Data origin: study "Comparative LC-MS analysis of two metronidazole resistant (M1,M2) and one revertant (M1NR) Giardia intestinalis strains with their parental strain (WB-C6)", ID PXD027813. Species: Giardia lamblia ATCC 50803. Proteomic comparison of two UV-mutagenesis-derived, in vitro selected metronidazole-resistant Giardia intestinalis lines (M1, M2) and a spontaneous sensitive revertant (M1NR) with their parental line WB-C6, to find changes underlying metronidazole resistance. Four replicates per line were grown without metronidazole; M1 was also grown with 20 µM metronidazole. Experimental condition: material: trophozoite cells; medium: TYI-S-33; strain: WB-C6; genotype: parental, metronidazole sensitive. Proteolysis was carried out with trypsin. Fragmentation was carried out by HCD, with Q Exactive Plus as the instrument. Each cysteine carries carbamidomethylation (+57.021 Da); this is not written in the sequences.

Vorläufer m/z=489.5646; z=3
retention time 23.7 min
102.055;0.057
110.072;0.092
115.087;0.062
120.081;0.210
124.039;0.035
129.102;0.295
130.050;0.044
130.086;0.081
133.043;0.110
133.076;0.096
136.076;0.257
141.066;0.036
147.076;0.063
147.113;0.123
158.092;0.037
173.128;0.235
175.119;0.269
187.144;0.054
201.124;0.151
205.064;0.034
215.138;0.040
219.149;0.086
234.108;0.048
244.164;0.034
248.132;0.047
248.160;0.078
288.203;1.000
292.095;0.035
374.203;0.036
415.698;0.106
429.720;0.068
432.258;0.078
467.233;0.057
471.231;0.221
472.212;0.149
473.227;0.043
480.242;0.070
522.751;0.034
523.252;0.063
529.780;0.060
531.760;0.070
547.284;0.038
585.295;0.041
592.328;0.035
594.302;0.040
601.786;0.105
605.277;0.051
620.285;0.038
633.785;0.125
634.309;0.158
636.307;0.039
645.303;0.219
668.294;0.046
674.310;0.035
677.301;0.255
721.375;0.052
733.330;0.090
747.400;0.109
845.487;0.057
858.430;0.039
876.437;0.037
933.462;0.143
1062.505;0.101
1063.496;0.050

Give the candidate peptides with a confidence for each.
1. ISGM(ox)EGELSDKER (almost certain)

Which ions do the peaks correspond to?
y1 175.119, y3 432.258, y4 547.284, y6 747.400, y6^2 374.203, y7 876.437, y8 933.462, y8^2 467.233, y9 1062.505, y9^2 531.760, y10^2 605.277, y11^2 633.785, y12^2 677.301, b2 201.124, y1-17 158.092, y7-18 858.430, y7-18^2 429.720, y9-18^2 522.751, y11-64^2 601.786, y12-64^2 645.303, y12-18^2 668.294, a2 173.128, int SGM(ox) 292.095, immonium E 102.055

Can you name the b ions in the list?
b2.

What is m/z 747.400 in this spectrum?
The peak at m/z 747.400 comes from y6, that is, the last 6 residues (LSDKER), charge 1+.